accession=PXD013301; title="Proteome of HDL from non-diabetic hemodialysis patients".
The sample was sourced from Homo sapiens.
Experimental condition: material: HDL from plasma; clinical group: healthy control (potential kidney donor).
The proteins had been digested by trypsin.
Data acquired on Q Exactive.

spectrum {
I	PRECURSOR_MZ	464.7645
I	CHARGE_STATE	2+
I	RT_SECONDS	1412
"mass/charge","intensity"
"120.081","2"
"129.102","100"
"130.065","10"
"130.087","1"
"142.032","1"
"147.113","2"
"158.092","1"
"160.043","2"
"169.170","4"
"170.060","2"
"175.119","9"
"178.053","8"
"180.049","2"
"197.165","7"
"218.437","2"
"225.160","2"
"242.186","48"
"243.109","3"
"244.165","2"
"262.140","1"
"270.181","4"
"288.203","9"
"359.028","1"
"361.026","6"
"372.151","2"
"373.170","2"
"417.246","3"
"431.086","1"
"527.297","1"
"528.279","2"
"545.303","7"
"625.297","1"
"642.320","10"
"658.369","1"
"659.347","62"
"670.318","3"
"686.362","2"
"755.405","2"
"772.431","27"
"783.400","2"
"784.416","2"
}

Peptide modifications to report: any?
Yes, carbamidomethylation on the N-terminus.

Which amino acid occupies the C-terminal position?
Arginine, i.e. R.

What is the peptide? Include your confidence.
[Carbamidomethyl]-VLNQELR (85%)

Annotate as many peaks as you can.
129.102 is a1; 158.092 is y1-NH3; 175.119 is y1; 242.186 is a2; 243.109 is NQ internal; 270.181 is b2; 288.203 is y2; 372.151 is NQE internal; 417.246 is y3; 527.297 is y4-H2O; 528.279 is y4-NH3; 545.303 is y4; 642.320 is y5-NH3; 659.347 is y5; 755.405 is y6-NH3; 772.431 is y6

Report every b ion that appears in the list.
b2.

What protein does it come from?
Apolipoprotein D (APOD, P05090), residues 76 to 82.

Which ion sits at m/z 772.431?
m/z 772.431 is identified as y6, representing the last 6 residues (LNQELR), charge 1+.

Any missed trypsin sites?
Zero missed sites.